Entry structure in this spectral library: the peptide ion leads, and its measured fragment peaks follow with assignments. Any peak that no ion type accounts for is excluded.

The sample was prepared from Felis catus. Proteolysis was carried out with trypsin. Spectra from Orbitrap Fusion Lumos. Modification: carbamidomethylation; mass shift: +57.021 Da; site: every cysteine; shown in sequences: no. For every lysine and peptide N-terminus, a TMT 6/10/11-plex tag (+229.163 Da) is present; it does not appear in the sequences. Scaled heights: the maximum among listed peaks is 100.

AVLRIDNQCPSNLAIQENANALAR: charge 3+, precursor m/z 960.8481
175.118 | 27% y1+
230.170 | 35% whole tag
301.206 | 13% b1+
335.233 | 19% b4++
412.217 | 10% internal-PSNL
449.289 | 54% b6++
570.340 | 13% b8++
650.353 | 13% b9++
699.381 | 14% y13++
729.398 | 20% y7+
742.900 | 14% y14++
790.414 | 14% b12-H2O++
791.410 | 19% y15++
799.418 | 66% b12++
799.920 | 100% b12++ isotope
855.956 | 30% b13++
856.463 | 60% b13++ isotope
858.446 | 28% y8+
880.548 | 12% b6-NH3+
891.481 | 34% b14++
897.567 | 13% b6+
986.499 | 58% y9+
1099.583 | 30% y10+
1170.619 | 39% y11+
1283.694 | 11% y12+
Posterior probability: 0.99